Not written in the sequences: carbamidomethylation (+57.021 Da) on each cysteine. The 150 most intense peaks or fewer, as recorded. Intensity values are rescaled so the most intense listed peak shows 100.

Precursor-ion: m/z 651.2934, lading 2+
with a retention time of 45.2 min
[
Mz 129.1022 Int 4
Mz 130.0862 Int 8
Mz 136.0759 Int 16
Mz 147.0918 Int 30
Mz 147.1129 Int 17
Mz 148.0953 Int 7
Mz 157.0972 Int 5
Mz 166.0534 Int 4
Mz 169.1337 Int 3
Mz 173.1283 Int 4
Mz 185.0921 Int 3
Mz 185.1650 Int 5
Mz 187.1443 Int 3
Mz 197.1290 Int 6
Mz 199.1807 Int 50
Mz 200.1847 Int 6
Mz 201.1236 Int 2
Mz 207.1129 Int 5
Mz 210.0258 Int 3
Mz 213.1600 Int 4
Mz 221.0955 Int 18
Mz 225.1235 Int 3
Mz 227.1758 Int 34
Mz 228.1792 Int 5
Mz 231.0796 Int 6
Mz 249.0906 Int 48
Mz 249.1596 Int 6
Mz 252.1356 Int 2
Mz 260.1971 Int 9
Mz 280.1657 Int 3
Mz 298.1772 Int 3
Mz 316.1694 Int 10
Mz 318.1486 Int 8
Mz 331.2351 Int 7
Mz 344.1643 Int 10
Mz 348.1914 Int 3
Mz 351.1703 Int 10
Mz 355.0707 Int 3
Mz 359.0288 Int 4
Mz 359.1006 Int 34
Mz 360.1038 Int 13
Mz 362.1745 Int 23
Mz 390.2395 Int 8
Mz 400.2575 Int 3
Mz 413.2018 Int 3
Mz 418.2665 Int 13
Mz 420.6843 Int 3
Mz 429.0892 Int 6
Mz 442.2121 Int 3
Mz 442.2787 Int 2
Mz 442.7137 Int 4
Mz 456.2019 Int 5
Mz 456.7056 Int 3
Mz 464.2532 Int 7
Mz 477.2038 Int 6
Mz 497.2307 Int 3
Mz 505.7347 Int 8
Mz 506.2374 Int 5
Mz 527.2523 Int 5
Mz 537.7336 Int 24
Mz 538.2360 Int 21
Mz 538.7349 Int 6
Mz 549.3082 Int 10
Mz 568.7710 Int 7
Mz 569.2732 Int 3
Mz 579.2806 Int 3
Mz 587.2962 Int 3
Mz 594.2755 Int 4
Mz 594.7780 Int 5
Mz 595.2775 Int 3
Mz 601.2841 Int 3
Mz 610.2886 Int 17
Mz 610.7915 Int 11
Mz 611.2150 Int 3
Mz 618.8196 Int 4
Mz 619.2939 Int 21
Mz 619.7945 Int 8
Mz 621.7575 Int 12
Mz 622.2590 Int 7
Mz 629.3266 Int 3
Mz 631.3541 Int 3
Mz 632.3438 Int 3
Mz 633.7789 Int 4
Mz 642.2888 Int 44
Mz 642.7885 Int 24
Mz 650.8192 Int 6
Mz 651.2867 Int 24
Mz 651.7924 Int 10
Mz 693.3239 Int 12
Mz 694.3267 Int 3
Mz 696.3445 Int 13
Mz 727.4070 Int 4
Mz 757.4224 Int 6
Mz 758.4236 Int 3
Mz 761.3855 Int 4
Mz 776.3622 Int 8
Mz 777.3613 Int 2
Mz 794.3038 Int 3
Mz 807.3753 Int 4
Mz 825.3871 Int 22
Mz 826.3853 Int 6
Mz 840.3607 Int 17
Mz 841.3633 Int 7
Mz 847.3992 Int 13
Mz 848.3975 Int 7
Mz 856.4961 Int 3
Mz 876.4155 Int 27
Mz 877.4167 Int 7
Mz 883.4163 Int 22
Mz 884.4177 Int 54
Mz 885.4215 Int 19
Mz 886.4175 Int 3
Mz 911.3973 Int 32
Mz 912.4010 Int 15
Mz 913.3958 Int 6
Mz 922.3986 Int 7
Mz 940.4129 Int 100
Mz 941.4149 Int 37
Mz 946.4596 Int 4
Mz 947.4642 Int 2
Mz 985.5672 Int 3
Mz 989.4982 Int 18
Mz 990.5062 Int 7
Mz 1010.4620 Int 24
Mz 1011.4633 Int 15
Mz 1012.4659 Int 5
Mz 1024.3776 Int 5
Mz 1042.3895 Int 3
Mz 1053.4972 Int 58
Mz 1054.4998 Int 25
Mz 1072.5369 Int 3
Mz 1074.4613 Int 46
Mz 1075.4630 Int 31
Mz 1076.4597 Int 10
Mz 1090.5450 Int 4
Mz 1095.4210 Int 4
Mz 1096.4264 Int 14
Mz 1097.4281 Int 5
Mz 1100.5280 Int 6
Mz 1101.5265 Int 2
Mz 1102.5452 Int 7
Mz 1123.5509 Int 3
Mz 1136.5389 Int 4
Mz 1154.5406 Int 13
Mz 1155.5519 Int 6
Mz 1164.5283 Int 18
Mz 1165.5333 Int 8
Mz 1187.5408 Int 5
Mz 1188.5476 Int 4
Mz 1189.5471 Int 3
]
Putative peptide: M(ox)TIDEM(ox)MSAIK [very likely]
Modifications: oxidation on M1 and oxidation on M6
Elemental formula: C52H92N12O20S3
Precursor mass error: +0.7 ppm
Intensity explained: 41%
Protein match: Large ribosomal subunit protein bL12 (rplL, Q3ZXY0)
Location: 1-11
Observed mass: 1300.572 Da
Order taken from the database: none
Assigned peaks:
129.1022	y1-18
130.0862	y1-17
147.1129	y1
185.0921	b2-64
221.0955	a2
231.0796	b2-18
249.0906	b2
260.1971	y2
298.1772	b3-64
331.2351	y3
344.1643	b3-18
362.1745	b3
400.2575	y4-18
413.2018	b4-64
418.2665	y4
477.2038	b4
527.2523	y9^2
549.3082	y5
568.7710	y10-18^2
569.2732	y10-18^2 isotope
619.2939	p-64^2
619.7945	p-64^2 isotope
632.3438	y6-64
642.2888	p-18^2
642.7885	p-18^2 isotope
696.3445	y6
761.3855	y7-64
807.3753	y7-18
825.3871	y7
826.3853	y7 isotope
876.4155	y8-64
877.4167	y8-64 isotope
922.3986	y8-18
940.4129	y8
941.4149	y8 isotope
989.4982	y9-64
990.5062	y9-64 isotope
1024.3776	b9-18
1042.3895	b9
1053.4972	y9
1054.4998	y9 isotope
1090.5450	y10-64
1136.5389	y10-18
1154.5406	y10
1155.5519	y10 isotope

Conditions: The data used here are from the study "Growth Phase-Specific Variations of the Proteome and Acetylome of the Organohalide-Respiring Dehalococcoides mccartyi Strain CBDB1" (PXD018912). The specimen is from Dehalococcoides mccartyi CBDB1. Experimental condition: strain: CBDB1; material: cells; medium: carbonate-buffered synthetic medium with acetate, hydrogen and 1,2,3-trichlorobenzene. Peptides were produced with trypsin as the protease.